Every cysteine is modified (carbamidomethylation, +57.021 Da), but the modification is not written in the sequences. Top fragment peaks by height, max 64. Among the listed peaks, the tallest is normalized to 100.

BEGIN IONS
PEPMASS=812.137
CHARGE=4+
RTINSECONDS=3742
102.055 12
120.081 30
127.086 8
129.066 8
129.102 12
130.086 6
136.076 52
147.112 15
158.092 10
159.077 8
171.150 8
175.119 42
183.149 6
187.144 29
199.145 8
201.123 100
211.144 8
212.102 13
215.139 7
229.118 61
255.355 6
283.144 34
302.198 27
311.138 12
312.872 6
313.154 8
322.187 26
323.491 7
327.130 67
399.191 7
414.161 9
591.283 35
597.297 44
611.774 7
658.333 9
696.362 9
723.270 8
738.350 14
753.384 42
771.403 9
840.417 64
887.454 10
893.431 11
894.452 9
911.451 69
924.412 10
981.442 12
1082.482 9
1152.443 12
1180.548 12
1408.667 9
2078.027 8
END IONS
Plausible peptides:
- VEVDTARPM(+15.99)FAM(+15.99)SAAAGASPNDLASGVTASYR | 90%
Modifications: oxidation on M9 and oxidation on M12 | Formula: C136H217N39O49S2 | Bond coverage: 8 of 31 | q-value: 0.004 | Source protein: Uncharacterized protein (PHATR_46710, B5Y3J4) | Protein positions: 341-372 | Species: Phaeodactylum tricornutum
Labelled peaks: 201.12 a2, 911.45 y9, 327.13 int PND, 840.42 y8, 229.12 b2, 136.08 imm. Y, 597.30 y5, 175.12 y1, 753.38 y7, 120.08 imm. F, 212.10 int PN, 1180.55 y24-H2O++, 102.06 imm. E, 893.43 y9-H2O, 158.09 y1-NH3, 414.16 int SPND, 771.40 b7, 696.36 y6, 129.07 int AG, 159.08 int SA

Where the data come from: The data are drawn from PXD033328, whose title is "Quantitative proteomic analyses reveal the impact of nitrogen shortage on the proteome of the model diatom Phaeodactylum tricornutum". The sample was taken from Phaeodactylum tricornutum. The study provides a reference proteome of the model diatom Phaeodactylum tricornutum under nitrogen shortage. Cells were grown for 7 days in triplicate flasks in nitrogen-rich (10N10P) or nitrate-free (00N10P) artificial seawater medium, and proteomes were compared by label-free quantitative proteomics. Experimental condition: strain: Pt1 CCMP2561; material: cells; time: 7 days. Digestion enzyme: trypsin. Instrument used: Q Exactive HF. Fragmentation used: HCD.